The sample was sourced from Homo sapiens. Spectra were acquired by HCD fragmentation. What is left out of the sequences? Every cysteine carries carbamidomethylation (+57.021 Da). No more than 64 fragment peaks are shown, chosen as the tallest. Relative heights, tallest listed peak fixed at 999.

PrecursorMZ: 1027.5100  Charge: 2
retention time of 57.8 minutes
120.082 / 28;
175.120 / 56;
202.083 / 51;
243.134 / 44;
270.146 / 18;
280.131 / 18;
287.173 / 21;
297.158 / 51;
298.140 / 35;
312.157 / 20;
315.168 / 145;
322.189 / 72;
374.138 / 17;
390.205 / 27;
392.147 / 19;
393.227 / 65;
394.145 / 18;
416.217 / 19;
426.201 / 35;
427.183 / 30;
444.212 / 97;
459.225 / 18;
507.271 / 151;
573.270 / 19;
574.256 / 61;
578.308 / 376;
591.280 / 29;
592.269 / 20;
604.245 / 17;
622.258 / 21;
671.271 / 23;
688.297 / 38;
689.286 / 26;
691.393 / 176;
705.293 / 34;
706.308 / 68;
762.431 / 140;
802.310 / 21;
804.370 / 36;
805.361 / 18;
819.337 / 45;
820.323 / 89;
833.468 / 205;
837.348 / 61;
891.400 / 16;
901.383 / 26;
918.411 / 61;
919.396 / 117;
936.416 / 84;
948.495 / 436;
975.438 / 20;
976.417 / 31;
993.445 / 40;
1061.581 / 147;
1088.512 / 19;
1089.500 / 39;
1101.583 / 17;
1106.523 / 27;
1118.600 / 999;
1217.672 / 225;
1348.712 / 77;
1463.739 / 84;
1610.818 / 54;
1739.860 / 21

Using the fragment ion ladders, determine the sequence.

The neutral mass calculated from the precursor m/z 1027.5100 and charge 2+ is 2053.005 Da.

Here is the y series, read from the C-terminus and starting from water plus a proton (19.018):
y1 175.120: +156.102 = R
y2 322.189: +147.069 = F
y3 393.227: +71.038 = A
y4 507.271: +114.044 = N
y5 578.308: +71.037 = A
y6 691.393: +113.085 = L/I
y7 762.431: +71.038 = A
y8 833.468: +71.037 = A
y9 948.495: +115.027 = D
y10 1061.581: +113.086 = L/I
y11 1118.600: +57.019 = G
y12 1217.672: +99.072 = V
y13 1348.712: +131.040 = M
y14 1463.739: +115.027 = D
y15 1610.818: +147.079 = F
y16 1739.860: +129.042 = E
From: last y ion; to: whole peptide (MH+); difference: 314.15 = a mass that would fit Q + W

The b ladder begins at 1.007 (a proton) and is read from the N-terminus:
b2 202.083: +201.076 = a mass that would fit N + S
b3 315.168: +113.085 = L/I
b4 444.212: +129.044 = E
b5 591.280: +147.068 = F
b6 706.308: +115.028 = D
b7 837.348: +131.040 = M
b8 936.416: +99.068 = V
b9 993.445: +57.029 = G
b10 1106.523: +113.078 = L/I

These steps get as far as <201.076>LEFDMVGLDAALANAFR, leaving the gaps open. Read L as L or I.

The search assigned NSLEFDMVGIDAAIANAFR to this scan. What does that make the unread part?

The gap of 201.076 is NS, calculated 201.075.
Its calculated mass is 2052.994 Da, and the precursor gives 2053.005.

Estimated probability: 0.99
Annotated peaks: immonium F = 120.082, y1 = 175.120, b2 = 202.083, internal LE = 243.134, a3 = 287.173, b3-H2O = 297.158, b3-NH3 = 298.140, b3 = 315.168, y2 = 322.189, internal EFD-H2O = 374.138, internal LEF = 390.205, internal EFD = 392.147, y3 = 393.227, internal FDM = 394.145, a4 = 416.217, b4-H2O = 426.201, b4-NH3 = 427.183, b4 = 444.212, y4 = 507.271, b5-H2O = 573.270, b5-NH3 = 574.256, y5 = 578.308, b5 = 591.280, b6-H2O = 688.297, b6-NH3 = 689.286, y6 = 691.393, b6 = 706.308, y7 = 762.431, b7-H2O = 819.337, b7-NH3 = 820.323, y8 = 833.468, b7 = 837.348, b8-H2O = 918.411, b8-NH3 = 919.396, b8 = 936.416, y9 = 948.495, b9-H2O = 975.438, b9-NH3 = 976.417, b9 = 993.445, y10 = 1061.581, b10-H2O = 1088.512, b10-NH3 = 1089.500, y11-NH3 = 1101.583, b10 = 1106.523, y11 = 1118.600, y12 = 1217.672, y13 = 1348.712, y14 = 1463.739, y15 = 1610.818, y16 = 1739.860